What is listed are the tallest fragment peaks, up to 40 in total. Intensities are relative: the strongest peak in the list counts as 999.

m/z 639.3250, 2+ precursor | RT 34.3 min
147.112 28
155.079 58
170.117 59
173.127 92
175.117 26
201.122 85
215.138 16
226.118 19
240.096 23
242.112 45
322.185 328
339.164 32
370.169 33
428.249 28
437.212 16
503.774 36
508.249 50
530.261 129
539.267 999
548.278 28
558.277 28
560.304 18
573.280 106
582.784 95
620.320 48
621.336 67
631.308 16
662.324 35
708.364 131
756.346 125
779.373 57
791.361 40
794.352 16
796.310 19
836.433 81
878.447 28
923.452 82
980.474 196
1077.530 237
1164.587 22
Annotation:
175.117  y1 +R
322.185  y2 +F
437.212  y3 +D
508.249  y4 +A
621.336  y5 +L
708.364  y6 +S
923.452  y8 +SQ
980.474  y9 +G
1077.530  y10 +P
539.267  y10^2
582.784  y11^2 +S
201.122  b2 +LS
530.261  y10-H2O^2
173.127  a2
155.079  int(PG)
242.112  int(SPG)
370.169  int(PGSQ)
Rank 1: LSPGSQSLADFR (99%)
Mods: none
Theoretical neutral mass: 1276.6412 Da
Explained intensity: 75%
Bond coverage: 10 of 11
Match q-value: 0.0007
Precursor neutral mass: 1276.635 Da

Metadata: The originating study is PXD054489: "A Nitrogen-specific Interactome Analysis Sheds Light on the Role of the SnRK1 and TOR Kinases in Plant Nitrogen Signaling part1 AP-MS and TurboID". The sample originates from Arabidopsis thaliana. AP-MS: IgG magnetic bead purification of GSrhino baits, on-bead Trypsin/Lys-C digest. PL-MS: TurboID biotinylation, streptavidin enrichment under denaturing conditions, on-bead digest plus acid elution. Nano-LC on 50 cm µPAC C18 column, Q Exactive DDA top5, positive mode. The sample: strain: PSB-D cell culture; material: cell suspension culture cells. Proteolysis: trypsin. Recorded on Q Exactive.